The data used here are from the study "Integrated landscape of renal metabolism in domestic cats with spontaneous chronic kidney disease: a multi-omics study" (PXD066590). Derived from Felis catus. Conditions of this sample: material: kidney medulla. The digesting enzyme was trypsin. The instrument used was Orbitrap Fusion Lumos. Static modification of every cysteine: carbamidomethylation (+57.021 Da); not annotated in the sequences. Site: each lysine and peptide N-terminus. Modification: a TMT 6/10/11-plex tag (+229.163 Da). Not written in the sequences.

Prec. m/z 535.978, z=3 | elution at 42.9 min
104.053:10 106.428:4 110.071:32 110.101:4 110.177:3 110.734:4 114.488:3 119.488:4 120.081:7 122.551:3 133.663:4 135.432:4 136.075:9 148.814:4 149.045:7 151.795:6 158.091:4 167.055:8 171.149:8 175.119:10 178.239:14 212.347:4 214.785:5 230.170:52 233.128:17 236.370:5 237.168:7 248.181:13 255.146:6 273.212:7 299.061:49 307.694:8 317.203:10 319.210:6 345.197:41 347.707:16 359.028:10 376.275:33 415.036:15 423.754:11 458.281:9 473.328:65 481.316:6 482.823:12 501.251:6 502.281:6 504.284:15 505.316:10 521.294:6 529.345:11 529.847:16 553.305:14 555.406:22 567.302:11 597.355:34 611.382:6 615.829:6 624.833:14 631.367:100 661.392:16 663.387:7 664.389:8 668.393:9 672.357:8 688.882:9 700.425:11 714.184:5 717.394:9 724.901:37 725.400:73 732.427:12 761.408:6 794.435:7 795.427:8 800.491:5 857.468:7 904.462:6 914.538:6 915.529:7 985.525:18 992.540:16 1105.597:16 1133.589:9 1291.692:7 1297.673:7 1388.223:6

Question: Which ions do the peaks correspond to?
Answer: 376.275 y1 +K, 473.328 y2 +P, 237.168 y2(2+), 661.392 y4 +GM, 732.427 y5 +A, 992.540 y7 +PY, 631.367 y9(2+) +IR, 345.197 b1 +D, 458.281 b2 +I, 307.694 b3(2+) +R, 1133.589 b8, 567.302 b8(2+), 615.829 b9(2+) +P, 597.355 b3-17, 347.707 b4-17(2+), 857.468 b5-17, 985.525 b7-17, 317.203 a1, 1105.597 a8, 104.053 imm. M, 136.075 imm. Y, 230.170 cleaved tag

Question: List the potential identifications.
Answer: {"DIRPYAGMPK": "99%"}

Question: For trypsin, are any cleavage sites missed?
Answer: Zero.